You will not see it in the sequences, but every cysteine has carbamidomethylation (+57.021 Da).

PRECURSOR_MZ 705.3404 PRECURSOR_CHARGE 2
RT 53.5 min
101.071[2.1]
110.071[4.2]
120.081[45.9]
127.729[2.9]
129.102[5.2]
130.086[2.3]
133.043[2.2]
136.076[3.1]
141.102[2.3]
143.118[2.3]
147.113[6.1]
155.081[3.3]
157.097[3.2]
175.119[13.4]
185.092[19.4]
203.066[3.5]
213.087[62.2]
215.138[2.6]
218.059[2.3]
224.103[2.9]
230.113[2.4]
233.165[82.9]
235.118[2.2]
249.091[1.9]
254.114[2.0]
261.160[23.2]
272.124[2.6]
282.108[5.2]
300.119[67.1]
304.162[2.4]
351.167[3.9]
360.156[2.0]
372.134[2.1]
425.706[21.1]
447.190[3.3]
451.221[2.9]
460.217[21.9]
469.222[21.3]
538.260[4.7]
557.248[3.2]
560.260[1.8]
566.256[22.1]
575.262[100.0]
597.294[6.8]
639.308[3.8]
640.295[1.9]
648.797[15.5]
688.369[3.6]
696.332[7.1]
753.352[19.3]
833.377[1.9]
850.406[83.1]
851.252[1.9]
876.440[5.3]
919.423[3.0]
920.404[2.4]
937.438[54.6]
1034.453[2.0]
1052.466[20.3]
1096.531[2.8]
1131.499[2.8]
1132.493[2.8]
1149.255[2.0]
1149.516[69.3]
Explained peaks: 175.119 is y1; 304.162 is y2; 538.260 is y4; 639.308 is y5; 696.332 is y6; 753.352 is y7; 850.406 is y8; 425.706 is y8(2+); 937.438 is y9; 469.222 is y9(2+); 1052.466 is y10; 1149.516 is y11; 575.262 is y11(2+); 648.797 is y12(2+); 261.160 is b2; 833.377 is y8-NH3; 919.423 is y9-H2O; 920.404 is y9-NH3; 460.217 is y9-H2O(2+); 1034.453 is y10-H2O; 1131.499 is y11-H2O; 1132.493 is y11-NH3; 566.256 is y11-H2O(2+); 233.165 is a2; 155.081 is internal PG; 157.097 is internal SP-CO; 185.092 is internal SP; 203.066 is internal DS; 213.087 is internal PD; 282.108 is internal PDS-H2O; 300.119 is internal PDS; 360.156 is internal FPD; 447.190 is internal FPDS; 120.081 is imm(F)
Candidates, best first: {"IFPDSPGGTSFER": "99%"}
Formula: C63H92N16O21
Theoretical neutral mass: 1408.6623 Da
Mass error: +2.8 ppm
Matched intensity: 90%
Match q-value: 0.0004
Protein match: NADH dehydrogenase [ubiquinone] 1 beta subcomplex subunit 9 (Ndufb9, Q9CQJ8)
Peptide ends: one end was not made by the enzyme

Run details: Sample species: Mus musculus. The sample: material: brain tryptic digest; dose: 100 ng peptide injected. Digested with trypsin. Precursors were fragmented using HCD; instrument: Q Exactive.